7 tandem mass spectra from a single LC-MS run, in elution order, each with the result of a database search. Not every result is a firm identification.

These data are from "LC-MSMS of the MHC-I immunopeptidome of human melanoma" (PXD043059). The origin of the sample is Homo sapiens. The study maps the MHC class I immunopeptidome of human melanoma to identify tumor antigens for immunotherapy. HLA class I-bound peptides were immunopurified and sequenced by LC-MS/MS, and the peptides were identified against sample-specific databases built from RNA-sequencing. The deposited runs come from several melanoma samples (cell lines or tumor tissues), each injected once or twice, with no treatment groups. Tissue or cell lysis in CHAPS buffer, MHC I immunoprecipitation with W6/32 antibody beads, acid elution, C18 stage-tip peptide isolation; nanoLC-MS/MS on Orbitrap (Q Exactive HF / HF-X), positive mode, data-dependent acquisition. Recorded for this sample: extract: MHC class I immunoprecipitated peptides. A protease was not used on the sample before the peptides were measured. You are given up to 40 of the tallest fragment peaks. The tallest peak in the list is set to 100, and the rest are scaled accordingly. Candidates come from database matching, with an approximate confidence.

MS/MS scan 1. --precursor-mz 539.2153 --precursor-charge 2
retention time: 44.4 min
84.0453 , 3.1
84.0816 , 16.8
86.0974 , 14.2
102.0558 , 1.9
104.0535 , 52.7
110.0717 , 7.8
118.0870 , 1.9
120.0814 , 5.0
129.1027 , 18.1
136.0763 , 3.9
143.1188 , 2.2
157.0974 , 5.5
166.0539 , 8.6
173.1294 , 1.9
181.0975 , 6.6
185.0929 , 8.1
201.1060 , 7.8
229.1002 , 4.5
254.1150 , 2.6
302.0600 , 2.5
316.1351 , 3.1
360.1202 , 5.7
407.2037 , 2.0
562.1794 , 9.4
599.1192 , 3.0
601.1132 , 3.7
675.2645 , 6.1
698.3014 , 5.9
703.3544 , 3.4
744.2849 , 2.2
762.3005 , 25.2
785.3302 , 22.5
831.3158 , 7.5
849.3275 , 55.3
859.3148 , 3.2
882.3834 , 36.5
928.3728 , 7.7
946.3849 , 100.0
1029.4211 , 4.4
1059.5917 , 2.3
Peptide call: MPSQM(+15.99)EHAM (toss-up) / MPSQMEHAM(+15.99) (toss-up)
The fragments leave the site open.
Peak annotations, assuming the first:
84.0453 , 3.1 "imm E-H2O"
84.0816 , 16.8 "none"
86.0974 , 14.2 "none"
102.0558 , 1.9 "imm E"
104.0535 , 52.7 "imm M"
110.0717 , 7.8 "imm H"
118.0870 , 1.9 "none"
120.0814 , 5.0 "none"
129.1027 , 18.1 "none"
136.0763 , 3.9 "none"
143.1188 , 2.2 "none"
157.0974 , 5.5 "internal PS-CO"
166.0539 , 8.6 "none"
173.1294 , 1.9 "none"
181.0975 , 6.6 "none"
185.0929 , 8.1 "internal PS"
201.1060 , 7.8 "a2"
229.1002 , 4.5 "b2"
254.1150 , 2.6 "none"
302.0600 , 2.5 "none"
316.1351 , 3.1 "b3"
360.1202 , 5.7 "none"
407.2037 , 2.0 "none"
562.1794 , 9.4 "none"
599.1192 , 3.0 "none"
601.1132 , 3.7 "none"
675.2645 , 6.1 "none"
698.3014 , 5.9 "y6-CH4SO"
703.3544 , 3.4 "none"
744.2849 , 2.2 "y6-H2O"
762.3005 , 25.2 "y6"
785.3302 , 22.5 "y7-CH4SO"
831.3158 , 7.5 "y7-H2O"
849.3275 , 55.3 "y7"
859.3148 , 3.2 "none"
882.3834 , 36.5 "y8-CH4SO"
928.3728 , 7.7 "b8"
946.3849 , 100.0 "y8"
1029.4211 , 4.4 "none"
1059.5917 , 2.3 "none"

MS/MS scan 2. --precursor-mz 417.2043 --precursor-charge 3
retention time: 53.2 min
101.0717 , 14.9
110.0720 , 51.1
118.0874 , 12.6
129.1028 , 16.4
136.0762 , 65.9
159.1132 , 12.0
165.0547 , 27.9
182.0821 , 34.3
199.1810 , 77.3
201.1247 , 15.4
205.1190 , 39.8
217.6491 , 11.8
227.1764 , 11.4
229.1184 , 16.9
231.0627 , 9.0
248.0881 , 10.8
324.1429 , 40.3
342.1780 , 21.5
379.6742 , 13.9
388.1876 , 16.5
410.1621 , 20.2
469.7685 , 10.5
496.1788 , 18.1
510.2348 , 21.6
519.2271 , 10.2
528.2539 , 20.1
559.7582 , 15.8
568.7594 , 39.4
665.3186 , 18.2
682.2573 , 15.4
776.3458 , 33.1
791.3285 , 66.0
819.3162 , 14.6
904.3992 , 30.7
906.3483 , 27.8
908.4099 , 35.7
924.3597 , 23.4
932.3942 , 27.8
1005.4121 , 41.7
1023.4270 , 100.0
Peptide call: LLDDQHWHSV (near certain)
Peak annotations:
101.0717 , 14.9 "imm Q"
110.0720 , 51.1 "imm H"
118.0874 , 12.6 "y1"
129.1028 , 16.4 "none"
136.0762 , 65.9 "none"
159.1132 , 12.0 "none"
165.0547 , 27.9 "none"
182.0821 , 34.3 "none"
199.1810 , 77.3 "a2"
201.1247 , 15.4 "internal LD-CO"
205.1190 , 39.8 "y2"
217.6491 , 11.8 "none"
227.1764 , 11.4 "b2"
229.1184 , 16.9 "internal LD"
231.0627 , 9.0 "internal DD"
248.0881 , 10.8 "none"
324.1429 , 40.3 "none"
342.1780 , 21.5 "y3"
379.6742 , 13.9 "none"
388.1876 , 16.5 "y6-H2O++"
410.1621 , 20.2 "none"
469.7685 , 10.5 "none"
496.1788 , 18.1 "internal DDQH"
510.2348 , 21.6 "none"
519.2271 , 10.2 "none"
528.2539 , 20.1 "y4"
559.7582 , 15.8 "y9-H2O++"
568.7594 , 39.4 "y9++"
665.3186 , 18.2 "y5"
682.2573 , 15.4 "none"
776.3458 , 33.1 "y6-NH3"
791.3285 , 66.0 "none"
819.3162 , 14.6 "none"
904.3992 , 30.7 "none"
906.3483 , 27.8 "none"
908.4099 , 35.7 "none"
924.3597 , 23.4 "none"
932.3942 , 27.8 "none"
1005.4121 , 41.7 "y8-H2O"
1023.4270 , 100.0 "y8"

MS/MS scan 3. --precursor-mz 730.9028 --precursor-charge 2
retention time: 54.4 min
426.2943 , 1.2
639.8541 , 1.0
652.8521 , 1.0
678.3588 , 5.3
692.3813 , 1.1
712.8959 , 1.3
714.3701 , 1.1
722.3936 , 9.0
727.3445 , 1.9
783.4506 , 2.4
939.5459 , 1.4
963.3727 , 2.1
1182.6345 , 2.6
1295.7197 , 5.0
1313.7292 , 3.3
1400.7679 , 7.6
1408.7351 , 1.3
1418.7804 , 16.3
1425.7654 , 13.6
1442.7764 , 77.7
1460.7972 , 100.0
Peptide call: RLRELDRNELF (very likely)
Peak annotations:
426.2943 , 1.2 "b3"
639.8541 , 1.0 "b10-NH3++"
652.8521 , 1.0 "y10++"
678.3588 , 5.3 "y5"
692.3813 , 1.1 "none"
712.8959 , 1.3 "none"
714.3701 , 1.1 "none"
722.3936 , 9.0 "precursor-NH3++"
727.3445 , 1.9 "none"
783.4506 , 2.4 "b6"
939.5459 , 1.4 "b7"
963.3727 , 2.1 "none"
1182.6345 , 2.6 "b9"
1295.7197 , 5.0 "b10"
1313.7292 , 3.3 "none"
1400.7679 , 7.6 "none"
1408.7351 , 1.3 "none"
1418.7804 , 16.3 "none"
1425.7654 , 13.6 "none"
1442.7764 , 77.7 "none"
1460.7972 , 100.0 "precursor"

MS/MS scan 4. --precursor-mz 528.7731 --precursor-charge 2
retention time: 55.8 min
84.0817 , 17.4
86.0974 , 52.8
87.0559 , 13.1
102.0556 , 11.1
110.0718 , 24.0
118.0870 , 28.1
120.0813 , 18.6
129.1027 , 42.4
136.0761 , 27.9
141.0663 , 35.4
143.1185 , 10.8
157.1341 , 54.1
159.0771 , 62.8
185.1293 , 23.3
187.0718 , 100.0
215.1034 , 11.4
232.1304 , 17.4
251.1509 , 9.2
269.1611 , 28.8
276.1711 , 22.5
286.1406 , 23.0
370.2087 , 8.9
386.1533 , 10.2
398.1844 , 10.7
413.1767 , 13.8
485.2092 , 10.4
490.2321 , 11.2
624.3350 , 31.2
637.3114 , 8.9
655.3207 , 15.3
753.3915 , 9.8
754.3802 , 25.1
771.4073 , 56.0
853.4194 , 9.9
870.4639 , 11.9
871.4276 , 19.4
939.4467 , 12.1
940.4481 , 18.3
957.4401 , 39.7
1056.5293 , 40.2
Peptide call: GEVFKTYNV (near certain)
Peak annotations:
84.0817 , 17.4 "imm K-NH3"
86.0974 , 52.8 "none"
87.0559 , 13.1 "imm N"
102.0556 , 11.1 "imm E"
110.0718 , 24.0 "none"
118.0870 , 28.1 "y1"
120.0813 , 18.6 "imm F"
129.1027 , 42.4 "none"
136.0761 , 27.9 "imm Y"
141.0663 , 35.4 "none"
143.1185 , 10.8 "none"
157.1341 , 54.1 "none"
159.0771 , 62.8 "a2"
185.1293 , 23.3 "none"
187.0718 , 100.0 "b2"
215.1034 , 11.4 "y2-NH3"
232.1304 , 17.4 "y2"
251.1509 , 9.2 "none"
269.1611 , 28.8 "none"
276.1711 , 22.5 "internal FK"
286.1406 , 23.0 "b3"
370.2087 , 8.9 "none"
386.1533 , 10.2 "none"
398.1844 , 10.7 "none"
413.1767 , 13.8 "none"
485.2092 , 10.4 "none"
490.2321 , 11.2 "none"
624.3350 , 31.2 "y5"
637.3114 , 8.9 "none"
655.3207 , 15.3 "none"
753.3915 , 9.8 "y6-H2O"
754.3802 , 25.1 "y6-NH3"
771.4073 , 56.0 "y6"
853.4194 , 9.9 "none"
870.4639 , 11.9 "y7"
871.4276 , 19.4 "none"
939.4467 , 12.1 "b8"
940.4481 , 18.3 "none"
957.4401 , 39.7 "none"
1056.5293 , 40.2 "none"

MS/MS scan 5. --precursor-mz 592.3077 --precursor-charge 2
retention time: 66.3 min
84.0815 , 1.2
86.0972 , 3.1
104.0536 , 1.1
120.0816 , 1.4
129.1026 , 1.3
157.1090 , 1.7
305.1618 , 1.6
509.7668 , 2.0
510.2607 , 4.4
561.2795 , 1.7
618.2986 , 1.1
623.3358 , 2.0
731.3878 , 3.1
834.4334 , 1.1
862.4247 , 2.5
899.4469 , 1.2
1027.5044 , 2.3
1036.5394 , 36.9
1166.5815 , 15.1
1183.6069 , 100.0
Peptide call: RQFEGLMRF (very likely)
Peak annotations:
84.0815 , 1.2 "none"
86.0972 , 3.1 "imm L/I"
104.0536 , 1.1 "imm M"
120.0816 , 1.4 "imm F"
129.1026 , 1.3 "none"
157.1090 , 1.7 "none"
305.1618 , 1.6 "y2-NH3"
509.7668 , 2.0 "b8++"
510.2607 , 4.4 "none"
561.2795 , 1.7 "b4"
618.2986 , 1.1 "b5"
623.3358 , 2.0 "y5"
731.3878 , 3.1 "b6"
834.4334 , 1.1 "a7"
862.4247 , 2.5 "b7"
899.4469 , 1.2 "y7"
1027.5044 , 2.3 "y8"
1036.5394 , 36.9 "none"
1166.5815 , 15.1 "none"
1183.6069 , 100.0 "precursor"

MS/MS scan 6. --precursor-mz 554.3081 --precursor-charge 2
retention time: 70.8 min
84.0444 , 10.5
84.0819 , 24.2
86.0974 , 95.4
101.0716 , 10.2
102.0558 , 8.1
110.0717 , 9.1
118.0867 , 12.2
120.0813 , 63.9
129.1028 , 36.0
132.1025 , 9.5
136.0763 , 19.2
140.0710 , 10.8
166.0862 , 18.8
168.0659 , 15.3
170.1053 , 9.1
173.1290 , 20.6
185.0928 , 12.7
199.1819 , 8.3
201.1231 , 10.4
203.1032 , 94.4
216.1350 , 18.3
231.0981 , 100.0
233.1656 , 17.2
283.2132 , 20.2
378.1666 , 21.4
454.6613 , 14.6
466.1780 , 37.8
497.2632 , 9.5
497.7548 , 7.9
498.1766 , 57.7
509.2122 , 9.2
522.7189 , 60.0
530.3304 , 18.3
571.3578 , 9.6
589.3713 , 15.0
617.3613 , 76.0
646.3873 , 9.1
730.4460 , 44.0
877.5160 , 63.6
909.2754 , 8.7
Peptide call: TEFLSKLGNV (near certain)
Peak annotations:
84.0444 , 10.5 "imm E-H2O"
84.0819 , 24.2 "imm K-NH3"
86.0974 , 95.4 "imm L/I"
101.0716 , 10.2 "none"
102.0558 , 8.1 "imm E"
110.0717 , 9.1 "none"
118.0867 , 12.2 "y1"
120.0813 , 63.9 "imm F"
129.1028 , 36.0 "none"
132.1025 , 9.5 "none"
136.0763 , 19.2 "none"
140.0710 , 10.8 "none"
166.0862 , 18.8 "none"
168.0659 , 15.3 "none"
170.1053 , 9.1 "none"
173.1290 , 20.6 "internal LS-CO"
185.0928 , 12.7 "none"
199.1819 , 8.3 "none"
201.1231 , 10.4 "internal LS"
203.1032 , 94.4 "a2"
216.1350 , 18.3 "internal SK"
231.0981 , 100.0 "b2"
233.1656 , 17.2 "none"
283.2132 , 20.2 "none"
378.1666 , 21.4 "b3"
454.6613 , 14.6 "none"
466.1780 , 37.8 "none"
497.2632 , 9.5 "none"
497.7548 , 7.9 "none"
498.1766 , 57.7 "none"
509.2122 , 9.2 "none"
522.7189 , 60.0 "none"
530.3304 , 18.3 "y5"
571.3578 , 9.6 "none"
589.3713 , 15.0 "none"
617.3613 , 76.0 "y6"
646.3873 , 9.1 "none"
730.4460 , 44.0 "y7"
877.5160 , 63.6 "y8"
909.2754 , 8.7 "none"

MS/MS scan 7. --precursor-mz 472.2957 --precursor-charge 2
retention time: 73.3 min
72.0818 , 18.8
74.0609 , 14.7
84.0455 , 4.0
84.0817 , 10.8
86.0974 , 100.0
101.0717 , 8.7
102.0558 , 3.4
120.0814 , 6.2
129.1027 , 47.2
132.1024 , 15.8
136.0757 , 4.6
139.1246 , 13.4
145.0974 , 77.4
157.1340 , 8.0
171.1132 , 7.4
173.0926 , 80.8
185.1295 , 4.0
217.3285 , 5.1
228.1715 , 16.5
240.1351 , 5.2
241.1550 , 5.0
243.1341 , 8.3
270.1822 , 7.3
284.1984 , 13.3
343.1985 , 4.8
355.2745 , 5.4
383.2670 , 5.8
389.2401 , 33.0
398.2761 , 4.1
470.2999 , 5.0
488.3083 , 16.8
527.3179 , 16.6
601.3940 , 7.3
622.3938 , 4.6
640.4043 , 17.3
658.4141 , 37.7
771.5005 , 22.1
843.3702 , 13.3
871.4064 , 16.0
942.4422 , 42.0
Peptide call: TALGLVKEL (near certain)
Peak annotations:
72.0818 , 18.8 "imm V"
74.0609 , 14.7 "a1"
84.0455 , 4.0 "imm E-H2O"
84.0817 , 10.8 "imm K-NH3"
86.0974 , 100.0 "imm L/I"
101.0717 , 8.7 "none"
102.0558 , 3.4 "imm E"
120.0814 , 6.2 "none"
129.1027 , 47.2 "none"
132.1024 , 15.8 "y1"
136.0757 , 4.6 "none"
139.1246 , 13.4 "none"
145.0974 , 77.4 "a2"
157.1340 , 8.0 "internal AL-CO"
171.1132 , 7.4 "internal LG"
173.0926 , 80.8 "b2"
185.1295 , 4.0 "internal AL"
217.3285 , 5.1 "none"
228.1715 , 16.5 "internal VK"
240.1351 , 5.2 "none"
241.1550 , 5.0 "none"
243.1341 , 8.3 "y2-H2O"
270.1822 , 7.3 "internal GLV"
284.1984 , 13.3 "internal LGL"
343.1985 , 4.8 "b4"
355.2745 , 5.4 "none"
383.2670 , 5.8 "internal LGLV"
389.2401 , 33.0 "y3"
398.2761 , 4.1 "internal GLVK"
470.2999 , 5.0 "y4-H2O"
488.3083 , 16.8 "y4"
527.3179 , 16.6 "none"
601.3940 , 7.3 "y5"
622.3938 , 4.6 "none"
640.4043 , 17.3 "y6-H2O"
658.4141 , 37.7 "y6"
771.5005 , 22.1 "y7"
843.3702 , 13.3 "none"
871.4064 , 16.0 "none"
942.4422 , 42.0 "none"